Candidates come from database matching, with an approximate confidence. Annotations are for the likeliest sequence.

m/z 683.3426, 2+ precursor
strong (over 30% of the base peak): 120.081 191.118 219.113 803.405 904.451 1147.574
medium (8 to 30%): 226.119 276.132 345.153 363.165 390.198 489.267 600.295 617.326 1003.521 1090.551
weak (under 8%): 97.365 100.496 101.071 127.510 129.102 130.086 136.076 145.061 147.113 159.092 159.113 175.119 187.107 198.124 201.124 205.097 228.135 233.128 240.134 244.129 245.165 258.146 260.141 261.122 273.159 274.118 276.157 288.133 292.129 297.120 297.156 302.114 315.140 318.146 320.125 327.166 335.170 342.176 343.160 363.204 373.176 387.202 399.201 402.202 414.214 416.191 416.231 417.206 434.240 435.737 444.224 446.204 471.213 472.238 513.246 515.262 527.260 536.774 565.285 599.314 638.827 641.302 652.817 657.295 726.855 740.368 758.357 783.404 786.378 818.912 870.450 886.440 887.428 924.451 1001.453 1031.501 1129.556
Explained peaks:
y1 +K 147.113
y2 +E 276.157
y3 +N 390.198
y4 +V 489.267
y5 +Q 617.326
y6 +W 803.405
y6++ 402.202
y7 +T 904.451
y8 +V 1003.521
y10 +GS 1147.574
b2 +AF 219.113
b3 +G 276.132
b4 +S 363.165
y1-H2O 129.102
y1-NH3 130.086
y2-H2O 258.146
y3-NH3 373.176
y4-NH3 472.238
y5-H2O 599.314
y5-NH3 600.295
y6-NH3 786.378
y7-H2O 886.440
y7-NH3 887.428
y9-H2O++ 536.774
y10-H2O 1129.556
y10-H2O++ 565.285
b4-H2O 345.153
b5-H2O 444.224
a2 191.118
a4 335.170
internal GS 145.061
internal SV-CO 159.113
internal SV 187.107
internal VT 201.124
internal FG 205.097
internal GSV-H2O 226.119
internal QV 228.135
internal GSV 244.129
internal TW-CO 260.141
internal FGS-H2O 274.118
internal TW 288.133
internal FGS 292.129
internal QVN 342.176
internal VNE 343.160
internal VTW 387.202
internal WQV 414.214
internal TWQ 416.191
internal VTWQ 515.262
imm Q 101.071
imm F 120.081
imm W 159.092
Peptide candidates:
#1 AFGSVTWQVNEK, 99%
Mods: none
Precursor error: -1.3 ppm
Intensity explained: 86%
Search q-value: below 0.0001
Protein match: YjbH domain-containing protein (Pden_4134, A1B9K4)
Measured neutral mass: 1364.671 Da
Residues the ladder does not order: A1-F2

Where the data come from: The sample was sourced from Paracoccus denitrificans SD1. Cell pellets lysed in detergent with heat and sonication, reduced (TCEP), alkylated (iodoacetamide), SP3 cleanup and tryptic digest, C18 desalting; nanoLC C18 reversed-phase, Orbitrap, data-independent acquisition. Recorded for this sample: material: cells. Enzyme used for proteolysis: trypsin. Data were collected with HCD fragmentation on Orbitrap Exploris 480.